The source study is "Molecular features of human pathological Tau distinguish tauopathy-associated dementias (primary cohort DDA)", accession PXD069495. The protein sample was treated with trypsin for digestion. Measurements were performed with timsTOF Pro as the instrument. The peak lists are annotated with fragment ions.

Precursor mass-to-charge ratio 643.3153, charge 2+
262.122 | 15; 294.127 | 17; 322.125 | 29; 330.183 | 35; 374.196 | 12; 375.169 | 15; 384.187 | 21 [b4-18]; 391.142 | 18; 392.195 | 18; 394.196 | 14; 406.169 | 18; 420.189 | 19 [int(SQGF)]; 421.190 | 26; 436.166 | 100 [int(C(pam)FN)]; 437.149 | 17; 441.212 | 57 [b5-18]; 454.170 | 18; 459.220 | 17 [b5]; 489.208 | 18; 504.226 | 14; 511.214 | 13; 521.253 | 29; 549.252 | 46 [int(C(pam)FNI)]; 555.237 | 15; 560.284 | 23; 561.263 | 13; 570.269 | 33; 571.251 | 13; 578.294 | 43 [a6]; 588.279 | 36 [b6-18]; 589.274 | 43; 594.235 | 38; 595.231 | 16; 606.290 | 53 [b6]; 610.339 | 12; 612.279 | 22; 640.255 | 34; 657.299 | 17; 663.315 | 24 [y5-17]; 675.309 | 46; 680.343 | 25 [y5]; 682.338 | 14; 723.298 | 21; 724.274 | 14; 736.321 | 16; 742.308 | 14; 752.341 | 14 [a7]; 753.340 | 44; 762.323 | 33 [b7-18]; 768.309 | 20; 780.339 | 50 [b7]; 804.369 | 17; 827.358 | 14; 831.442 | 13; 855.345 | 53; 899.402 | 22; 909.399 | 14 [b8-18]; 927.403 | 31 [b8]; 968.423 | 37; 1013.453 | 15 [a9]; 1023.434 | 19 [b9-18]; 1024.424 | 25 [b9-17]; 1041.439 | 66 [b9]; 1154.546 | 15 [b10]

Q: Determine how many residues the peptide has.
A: It contains 11 residues.

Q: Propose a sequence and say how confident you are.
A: SVSQGFC(pam)FNIL, very high, 99%

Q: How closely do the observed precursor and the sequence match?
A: Since the calculated m/z is 643.3159, the error works out to -0.9 ppm.

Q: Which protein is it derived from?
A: Septin-6 (SEPTIN6, Q14141), residues 36 to 46.

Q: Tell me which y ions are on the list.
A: y5.